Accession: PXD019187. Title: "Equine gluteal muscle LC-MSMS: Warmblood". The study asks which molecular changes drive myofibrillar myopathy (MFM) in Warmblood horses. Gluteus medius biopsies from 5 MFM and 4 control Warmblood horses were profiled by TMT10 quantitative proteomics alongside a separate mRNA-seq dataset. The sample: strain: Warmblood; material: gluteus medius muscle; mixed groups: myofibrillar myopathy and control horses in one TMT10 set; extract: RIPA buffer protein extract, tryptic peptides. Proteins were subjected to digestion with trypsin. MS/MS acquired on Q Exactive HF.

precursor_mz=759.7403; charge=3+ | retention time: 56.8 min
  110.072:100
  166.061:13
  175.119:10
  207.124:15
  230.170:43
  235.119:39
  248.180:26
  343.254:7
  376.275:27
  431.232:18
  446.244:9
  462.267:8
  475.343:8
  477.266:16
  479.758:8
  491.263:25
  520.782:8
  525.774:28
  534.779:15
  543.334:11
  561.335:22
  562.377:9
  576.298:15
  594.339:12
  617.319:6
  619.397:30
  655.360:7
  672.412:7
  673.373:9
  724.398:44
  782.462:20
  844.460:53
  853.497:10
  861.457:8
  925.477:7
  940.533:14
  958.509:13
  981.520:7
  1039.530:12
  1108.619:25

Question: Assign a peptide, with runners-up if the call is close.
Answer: (tmt)-LSLEGDHSTPASAYGSVK(tmt)
Estimated confidence: confident, 99%

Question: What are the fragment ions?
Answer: immonium H at 110.072, b6+ at 844.460, whole tag at 230.170, y4+ at 619.397, b8-H2O++ at 525.774, y1+ at 376.275, y9+ at 1108.619, b7++ at 491.263, y5+ at 782.462, b8++ at 534.779, b9-H2O++ at 576.298, y7+ at 940.533, y6+ at 853.497, y3+ at 562.377, y2+ at 475.343, b4+ at 672.412, b1+ at 343.254, b7+ at 981.520

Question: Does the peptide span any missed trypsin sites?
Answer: No missed sites.

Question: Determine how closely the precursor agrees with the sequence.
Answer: The calculated value is m/z 759.7424, and the resulting error is -2.8 ppm.

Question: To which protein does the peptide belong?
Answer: Annexin (ANXA2, A0A9L0RJG1), residues 67 to 84 (not unique: other genes encoding it, 1).